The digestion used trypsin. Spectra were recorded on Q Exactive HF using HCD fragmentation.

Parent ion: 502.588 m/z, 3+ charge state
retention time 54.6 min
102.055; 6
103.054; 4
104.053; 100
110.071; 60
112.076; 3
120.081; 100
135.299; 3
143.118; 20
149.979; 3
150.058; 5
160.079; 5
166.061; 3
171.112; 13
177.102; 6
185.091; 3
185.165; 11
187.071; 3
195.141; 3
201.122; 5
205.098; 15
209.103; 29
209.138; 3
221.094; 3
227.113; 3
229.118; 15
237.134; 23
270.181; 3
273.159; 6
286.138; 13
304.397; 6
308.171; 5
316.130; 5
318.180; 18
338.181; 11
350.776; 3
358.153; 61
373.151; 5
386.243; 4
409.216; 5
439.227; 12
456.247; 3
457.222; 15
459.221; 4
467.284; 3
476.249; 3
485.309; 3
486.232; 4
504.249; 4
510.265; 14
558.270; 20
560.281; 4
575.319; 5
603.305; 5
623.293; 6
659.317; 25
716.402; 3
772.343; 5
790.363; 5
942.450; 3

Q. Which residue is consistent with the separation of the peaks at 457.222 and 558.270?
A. The spacing comes out at 101.048. That corresponds to threonine (T), residue mass 101.048.

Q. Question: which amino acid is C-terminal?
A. Methionine, M.

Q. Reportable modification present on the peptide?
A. No reportable modification.

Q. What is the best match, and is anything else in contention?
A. FGIVEGLMTTVHAM, confident, 99%

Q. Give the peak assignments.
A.
ion	m/z
imm E	102.055
imm M	104.053
imm H	110.071
imm F	120.081
internal GI-CO	143.118
y1	150.058
internal GI	171.112
a2	177.102
internal EG	187.071
internal TV	201.122
b2	205.098
internal HA	209.103
internal VH-CO	209.138
y2	221.094
y4++	229.118
internal VH	237.134
internal GIV	270.181
internal VEG	286.138
internal VHA	308.171
b3	318.180
internal TVH	338.181
y3	358.153
internal TVHA	409.216
internal TTVH	439.227
y4	457.222
y5	558.270
a6	575.319
b6	603.305
y6	659.317
b7	716.402
y7-H2O	772.343
y7	790.363
y9-H2O	942.450

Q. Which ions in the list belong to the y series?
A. y1, y2, y3, y4, y5, y6 and y7.

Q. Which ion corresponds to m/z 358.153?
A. For m/z 358.153, the assignment is y3: the last 3 residues (HAM), charge 1+.

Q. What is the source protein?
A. Glyceraldehyde 3-phosphate dehydrogenase NAD(P) binding domain-containing protein (PCOR1329_LOCUS60992, A0ABN9VUD9, Prorocentrum cordatum), residues 172 to 185; it is shared, with other genes numbering 15.